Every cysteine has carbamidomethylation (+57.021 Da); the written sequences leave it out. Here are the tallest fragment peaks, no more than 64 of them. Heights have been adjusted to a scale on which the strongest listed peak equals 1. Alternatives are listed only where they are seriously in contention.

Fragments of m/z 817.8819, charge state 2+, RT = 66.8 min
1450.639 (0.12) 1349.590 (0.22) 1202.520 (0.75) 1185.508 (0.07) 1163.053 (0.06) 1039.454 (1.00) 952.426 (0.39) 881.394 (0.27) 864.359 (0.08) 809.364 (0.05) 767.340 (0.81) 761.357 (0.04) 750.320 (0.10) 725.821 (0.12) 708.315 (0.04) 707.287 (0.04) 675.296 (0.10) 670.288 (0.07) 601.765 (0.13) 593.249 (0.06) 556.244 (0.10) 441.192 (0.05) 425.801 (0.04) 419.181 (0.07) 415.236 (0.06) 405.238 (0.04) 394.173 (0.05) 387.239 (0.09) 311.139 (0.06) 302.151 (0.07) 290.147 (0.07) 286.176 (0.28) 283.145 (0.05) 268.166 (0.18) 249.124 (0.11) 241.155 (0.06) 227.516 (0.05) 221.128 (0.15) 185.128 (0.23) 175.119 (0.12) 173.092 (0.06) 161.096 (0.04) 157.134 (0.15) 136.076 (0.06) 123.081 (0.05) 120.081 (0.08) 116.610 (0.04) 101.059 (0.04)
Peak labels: y1 +R at 175.12; y2 +D at 290.15; y3 +E at 419.18; y4 +H at 556.24; y5 +N at 670.29; y6 +P at 767.34; y7 +N at 881.39; y7²⁺ at 441.19; y8 +A at 952.43; y9 +S at 1039.45; y10 +Y at 1202.52; y10²⁺ at 601.77; y11 +F at 1349.59; y11²⁺ at 675.30; y12 +T at 1450.64; y12²⁺ at 725.82; b2 +LA at 185.13; b3 +T at 286.18; y6-NH3 at 750.32; y7-NH3 at 864.36; y10-NH3 at 1185.51; y10-NH3²⁺ at 593.25; b3-H2O at 268.17; b4-H2O at 415.24; a2 at 157.13; parent-NH3²⁺ at 809.36; AT internal at 173.09; TF-CO internal at 221.13; TF internal at 249.12; FY-CO internal at 283.15; FY internal at 311.14; imm(F) at 120.08; imm(Y) at 136.08
Sequence: LATFYSANPNHEDR, 0.99
Calculated mass: 1633.7485 Da | Share of listed intensity explained: 89% | Cleavages seen: 12 of 13 | Protein match: Small ribosomal subunit protein uS9m (MRPS9, P38120) | Protein positions: 41-54 | Organism: Saccharomyces cerevisiae | Residues the ladder does not order: L1-A2

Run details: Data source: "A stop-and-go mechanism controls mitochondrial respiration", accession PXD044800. organism=Saccharomyces cerevisiae. The study asks how assembly of respiratory complex IV and ATP synthase (complex V) is coordinated in yeast mitochondria, identifying the protein Mra1 as a brake on complex IV assembly. Mitochondria from wild-type and knockout yeast were analysed by complexome profiling (blue-native gel slices) and by differential label-free proteomics of triplicate mitochondrial preparations. Sample details: material: mitochondria. Digestion protease: trypsin. Mass spectrometer: Orbitrap Exploris 480.